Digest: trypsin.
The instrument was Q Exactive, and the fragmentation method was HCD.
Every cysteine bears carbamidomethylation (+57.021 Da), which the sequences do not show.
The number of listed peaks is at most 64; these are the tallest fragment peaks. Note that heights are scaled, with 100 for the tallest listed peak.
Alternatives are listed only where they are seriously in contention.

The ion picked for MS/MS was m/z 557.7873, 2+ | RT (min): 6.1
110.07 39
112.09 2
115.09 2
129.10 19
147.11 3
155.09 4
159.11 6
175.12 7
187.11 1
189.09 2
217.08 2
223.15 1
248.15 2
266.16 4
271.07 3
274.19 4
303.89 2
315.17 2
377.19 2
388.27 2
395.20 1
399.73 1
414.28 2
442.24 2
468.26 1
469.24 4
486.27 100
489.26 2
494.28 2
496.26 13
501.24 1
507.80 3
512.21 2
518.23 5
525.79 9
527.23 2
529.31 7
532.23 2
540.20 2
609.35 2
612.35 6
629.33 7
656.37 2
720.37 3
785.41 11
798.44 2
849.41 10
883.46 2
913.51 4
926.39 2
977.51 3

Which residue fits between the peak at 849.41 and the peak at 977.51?
Measured gap 128.10 versus residue mass 128.09: a match to lysine (K).

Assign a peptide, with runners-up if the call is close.
1) HKEAVM[+15.9949]EVR [high]

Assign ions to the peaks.
y4-CH4SO (486.27); immonium H (110.07); y7-CH4SO (785.41); y7 (849.41); p-CH4SO^2 (525.79); y1 (175.12); b2 (266.16); y8-CH4SO (913.51); y2 (274.19); y8 (977.51); y6 (720.37); y8^2 (489.26); y6-CH4SO (656.37); b2-H2O (248.15); b3-H2O (377.19); immonium R-NH3 (112.09); b3 (395.20)